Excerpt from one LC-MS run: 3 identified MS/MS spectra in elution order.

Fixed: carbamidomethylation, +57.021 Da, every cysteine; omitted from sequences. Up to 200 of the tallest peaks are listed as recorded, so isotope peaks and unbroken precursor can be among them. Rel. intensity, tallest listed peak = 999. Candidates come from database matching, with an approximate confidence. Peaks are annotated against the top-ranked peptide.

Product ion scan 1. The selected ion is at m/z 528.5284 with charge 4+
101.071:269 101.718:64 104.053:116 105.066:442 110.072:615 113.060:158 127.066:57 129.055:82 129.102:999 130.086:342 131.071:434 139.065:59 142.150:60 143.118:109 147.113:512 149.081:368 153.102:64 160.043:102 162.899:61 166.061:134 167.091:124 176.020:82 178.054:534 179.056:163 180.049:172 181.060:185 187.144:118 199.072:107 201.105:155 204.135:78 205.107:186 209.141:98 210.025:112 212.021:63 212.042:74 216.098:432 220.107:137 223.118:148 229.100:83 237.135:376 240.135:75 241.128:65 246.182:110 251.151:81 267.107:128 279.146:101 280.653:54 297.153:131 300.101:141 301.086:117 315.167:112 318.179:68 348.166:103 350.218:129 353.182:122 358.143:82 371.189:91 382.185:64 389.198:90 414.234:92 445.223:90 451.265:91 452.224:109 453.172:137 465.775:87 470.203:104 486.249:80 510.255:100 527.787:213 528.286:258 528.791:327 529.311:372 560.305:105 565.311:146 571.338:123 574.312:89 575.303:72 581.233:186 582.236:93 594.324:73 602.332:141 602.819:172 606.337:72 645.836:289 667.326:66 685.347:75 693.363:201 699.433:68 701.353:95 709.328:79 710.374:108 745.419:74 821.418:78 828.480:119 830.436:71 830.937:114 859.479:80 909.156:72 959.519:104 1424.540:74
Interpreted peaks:
101.07  imm(Q)
110.07  imm(H)
129.10  y1-H2O
130.09  y1-NH3
147.11  y1
199.07  b2-NH3
216.10  b2
246.18  y2
279.15  y6-NH3²⁺
297.15  b3-H2O
315.17  b3
350.22  internal VHL
452.22  b4
465.78  y9²⁺
565.31  b5
574.31  y6
645.84  y13²⁺
693.36  b6
701.35  y14-NH3²⁺
821.42  b7
830.44  y16²⁺
830.94  y16²⁺ M+1
Assignment: SQVHLQQSGSELRSPGSSVK (99%)
Modifications: none
Theoretical neutral mass: 2110.0767 Da
Specificity: one end was not made by the enzyme

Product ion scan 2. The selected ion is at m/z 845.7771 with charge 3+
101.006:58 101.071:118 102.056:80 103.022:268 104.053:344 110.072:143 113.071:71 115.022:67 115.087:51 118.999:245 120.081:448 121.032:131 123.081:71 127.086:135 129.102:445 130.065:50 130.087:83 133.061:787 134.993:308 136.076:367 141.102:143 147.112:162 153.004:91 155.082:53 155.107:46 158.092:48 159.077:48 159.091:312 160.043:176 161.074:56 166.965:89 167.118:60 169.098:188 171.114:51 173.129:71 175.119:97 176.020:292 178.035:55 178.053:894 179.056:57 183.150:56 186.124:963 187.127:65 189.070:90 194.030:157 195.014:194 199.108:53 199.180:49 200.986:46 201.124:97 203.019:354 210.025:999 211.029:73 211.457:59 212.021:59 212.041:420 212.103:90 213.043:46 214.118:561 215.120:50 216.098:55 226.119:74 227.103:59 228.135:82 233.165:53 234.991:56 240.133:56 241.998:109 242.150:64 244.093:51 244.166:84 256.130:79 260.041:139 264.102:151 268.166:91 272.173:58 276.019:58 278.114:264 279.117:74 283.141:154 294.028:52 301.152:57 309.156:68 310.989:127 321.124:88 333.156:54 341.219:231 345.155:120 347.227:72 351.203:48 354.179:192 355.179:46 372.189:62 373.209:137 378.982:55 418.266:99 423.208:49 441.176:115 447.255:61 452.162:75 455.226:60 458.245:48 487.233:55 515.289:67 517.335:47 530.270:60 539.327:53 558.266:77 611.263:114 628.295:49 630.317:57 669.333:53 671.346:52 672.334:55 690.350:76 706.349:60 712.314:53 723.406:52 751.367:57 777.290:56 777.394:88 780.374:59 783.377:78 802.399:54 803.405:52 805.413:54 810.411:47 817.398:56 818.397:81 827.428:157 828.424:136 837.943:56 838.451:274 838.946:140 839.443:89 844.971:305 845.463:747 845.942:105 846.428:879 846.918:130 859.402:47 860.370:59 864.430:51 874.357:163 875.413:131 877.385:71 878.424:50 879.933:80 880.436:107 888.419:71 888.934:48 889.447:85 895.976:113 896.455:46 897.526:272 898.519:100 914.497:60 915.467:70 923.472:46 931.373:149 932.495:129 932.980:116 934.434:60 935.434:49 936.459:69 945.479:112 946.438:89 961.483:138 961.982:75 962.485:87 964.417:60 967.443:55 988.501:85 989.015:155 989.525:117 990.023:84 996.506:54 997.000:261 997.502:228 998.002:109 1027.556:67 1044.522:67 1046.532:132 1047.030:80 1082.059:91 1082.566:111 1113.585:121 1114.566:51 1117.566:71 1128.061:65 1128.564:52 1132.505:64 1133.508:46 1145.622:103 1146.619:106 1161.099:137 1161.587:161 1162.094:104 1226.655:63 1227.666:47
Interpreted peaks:
102.06  imm(E)
110.07  imm(H)
129.10  y1-H2O
130.09  y1-NH3
147.11  y1
159.09  imm(W)
186.12  a2
187.13  a2 M+1
201.12  y4-NH3²⁺
214.12  b2
215.12  b2 M+1
283.14  b3-H2O
301.15  b3
345.16  internal SAW
347.23  y3
354.18  b4-H2O
355.18  b4-H2O M+1
372.19  b4
418.27  y4
517.34  y5
530.27  a5
558.27  b5
671.35  b6
838.45  y15²⁺
838.95  y15²⁺ M+1
839.44  y15²⁺ M+2
859.40  b16-NH3²⁺
880.44  y16-NH3²⁺
897.53  y8
923.47  y17-H2O²⁺
932.50  y17²⁺
989.02  y18²⁺
989.53  y18²⁺ M+1
990.02  y18²⁺ M+2
1082.06  y19²⁺
1082.57  y19²⁺ M+1
1113.59  y10
1117.57  y20²⁺
1161.10  y21²⁺
1226.66  y11
1227.67  y11 M+1
Assignment: NVSAWLSTPTNHLSEPPWVATVK selected as M+1 (99%)
Modifications: none
Theoretical neutral mass: 2533.2965 Da

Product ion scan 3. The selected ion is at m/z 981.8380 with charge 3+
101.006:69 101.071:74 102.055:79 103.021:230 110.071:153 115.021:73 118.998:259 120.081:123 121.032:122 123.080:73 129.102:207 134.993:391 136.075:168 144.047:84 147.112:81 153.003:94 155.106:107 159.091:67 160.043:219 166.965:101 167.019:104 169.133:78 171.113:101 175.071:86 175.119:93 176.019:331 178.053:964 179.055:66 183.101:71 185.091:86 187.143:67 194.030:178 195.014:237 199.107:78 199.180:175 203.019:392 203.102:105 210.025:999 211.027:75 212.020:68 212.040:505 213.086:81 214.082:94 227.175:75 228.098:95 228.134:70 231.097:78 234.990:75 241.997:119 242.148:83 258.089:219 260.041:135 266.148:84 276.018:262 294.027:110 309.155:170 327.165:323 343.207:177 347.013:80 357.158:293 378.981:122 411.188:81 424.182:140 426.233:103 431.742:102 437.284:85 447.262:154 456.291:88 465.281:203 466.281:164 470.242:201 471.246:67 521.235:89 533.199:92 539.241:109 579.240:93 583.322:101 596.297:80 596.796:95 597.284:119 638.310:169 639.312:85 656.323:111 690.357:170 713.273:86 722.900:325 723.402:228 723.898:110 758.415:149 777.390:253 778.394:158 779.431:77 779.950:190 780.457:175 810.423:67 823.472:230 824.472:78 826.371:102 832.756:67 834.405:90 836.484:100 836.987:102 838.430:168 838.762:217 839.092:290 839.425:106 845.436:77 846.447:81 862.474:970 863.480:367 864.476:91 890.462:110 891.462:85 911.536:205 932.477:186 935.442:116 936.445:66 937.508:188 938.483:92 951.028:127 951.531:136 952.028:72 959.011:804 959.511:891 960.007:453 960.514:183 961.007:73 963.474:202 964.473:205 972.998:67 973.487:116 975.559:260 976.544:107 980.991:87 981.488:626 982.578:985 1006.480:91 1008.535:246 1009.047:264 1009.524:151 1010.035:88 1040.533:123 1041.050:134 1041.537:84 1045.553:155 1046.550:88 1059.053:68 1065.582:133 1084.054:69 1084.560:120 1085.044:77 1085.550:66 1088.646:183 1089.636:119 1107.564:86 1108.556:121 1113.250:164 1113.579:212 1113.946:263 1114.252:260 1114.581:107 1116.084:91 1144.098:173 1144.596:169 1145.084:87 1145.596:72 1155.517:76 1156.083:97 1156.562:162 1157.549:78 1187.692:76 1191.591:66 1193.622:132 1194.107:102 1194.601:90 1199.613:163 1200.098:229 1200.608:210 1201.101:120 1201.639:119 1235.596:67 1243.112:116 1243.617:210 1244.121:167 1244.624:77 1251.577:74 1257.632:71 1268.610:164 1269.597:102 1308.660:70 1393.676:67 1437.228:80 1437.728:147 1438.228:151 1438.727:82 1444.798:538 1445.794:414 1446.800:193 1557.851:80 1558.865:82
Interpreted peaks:
101.07  imm(Q)
102.06  a1
136.08  imm(Y)
175.12  y1
203.10  a2
213.09  b2-H2O
231.10  b2
411.19  b4-H2O
431.74  y7²⁺
539.24  b5-H2O
638.31  b6-H2O
639.31  b6-H2O M+1
656.32  b6
722.90  y12²⁺
723.40  y12²⁺ M+1
723.90  y12²⁺ M+2
862.47  y7
863.48  y7 M+1
864.48  y7 M+2
938.48  y26³⁺
975.56  y8
1088.65  y9
1144.10  y21²⁺
1144.60  y21²⁺ M+1
1193.62  y22²⁺
1444.80  y12
1445.79  y12 M+1
1446.80  y12 M+2
Assignment: ETPTQVGNGGDTEVLPCVLLPLADKYR selected as M+1 (85%)
Modifications: only the fixed ones
Theoretical neutral mass: 2941.4855 Da

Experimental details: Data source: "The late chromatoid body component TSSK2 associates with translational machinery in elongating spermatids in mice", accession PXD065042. This one is from Mus musculus. Testis lysate in 1% Triton X-100; co-IP with anti-TSSK2 or mouse IgG on Protein G Dynabeads; on-bead digestion; nano-LC C18 40 min gradient; Q Exactive HF DDA top-10 HCD; Mascot/Proteome Discoverer search. Sample conditions: strain: C57BL/6; material: testis lysate; treatment: anti-TSSK2 immunoprecipitation; extract: co-immunoprecipitation on Protein G beads. Enzymatic digestion was performed using trypsin. Acquisition: HCD on Q Exactive HF.